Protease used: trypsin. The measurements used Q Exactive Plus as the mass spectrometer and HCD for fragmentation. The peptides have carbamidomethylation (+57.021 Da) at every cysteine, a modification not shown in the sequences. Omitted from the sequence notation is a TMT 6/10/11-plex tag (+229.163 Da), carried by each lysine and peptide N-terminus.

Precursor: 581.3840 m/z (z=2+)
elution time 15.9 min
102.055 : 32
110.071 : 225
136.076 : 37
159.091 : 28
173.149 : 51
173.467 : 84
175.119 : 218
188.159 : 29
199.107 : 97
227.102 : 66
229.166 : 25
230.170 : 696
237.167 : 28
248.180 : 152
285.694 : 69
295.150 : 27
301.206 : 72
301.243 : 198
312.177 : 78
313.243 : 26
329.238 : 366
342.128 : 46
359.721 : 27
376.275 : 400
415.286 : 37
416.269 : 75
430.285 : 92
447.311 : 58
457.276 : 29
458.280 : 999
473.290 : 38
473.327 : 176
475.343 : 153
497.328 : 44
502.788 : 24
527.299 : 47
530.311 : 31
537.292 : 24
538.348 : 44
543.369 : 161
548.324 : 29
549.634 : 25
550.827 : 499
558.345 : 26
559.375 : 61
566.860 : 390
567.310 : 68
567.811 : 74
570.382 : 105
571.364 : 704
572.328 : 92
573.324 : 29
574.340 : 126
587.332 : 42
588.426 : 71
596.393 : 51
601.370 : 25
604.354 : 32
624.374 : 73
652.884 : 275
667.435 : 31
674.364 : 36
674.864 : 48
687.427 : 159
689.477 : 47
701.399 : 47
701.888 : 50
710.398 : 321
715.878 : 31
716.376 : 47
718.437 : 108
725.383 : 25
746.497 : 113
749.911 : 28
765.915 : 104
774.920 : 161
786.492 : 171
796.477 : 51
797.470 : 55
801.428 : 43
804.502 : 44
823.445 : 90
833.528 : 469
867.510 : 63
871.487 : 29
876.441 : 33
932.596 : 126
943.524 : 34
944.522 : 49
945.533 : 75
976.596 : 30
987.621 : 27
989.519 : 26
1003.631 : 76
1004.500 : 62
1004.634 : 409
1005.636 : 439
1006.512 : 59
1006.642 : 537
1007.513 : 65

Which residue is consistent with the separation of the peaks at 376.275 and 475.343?
The peaks are 99.068 apart, matching valine (V) with residue mass 99.068.

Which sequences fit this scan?
1. VSGTIVK (prob. 99%)

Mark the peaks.
mz,ion
376.275,y1
475.343,y2
588.426,y3
689.477,y4
746.497,y5
833.528,y6
329.238,b1
416.269,b2
473.290,b3
574.340,b4
687.427,b5
786.492,b6
301.243,a1
230.170,whole tag

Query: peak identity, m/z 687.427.
At m/z 687.427 the ion is b5, which denotes the first 5 residues (VSGTI), charge 1+.

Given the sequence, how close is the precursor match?
m/z calculated: 581.3840. Resulting error: 0.0 ppm.

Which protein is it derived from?
Small ribosomal subunit protein uS5m (CTHT_0005690, G0RY75, Chaetomium thermophilum), residues 405 to 411.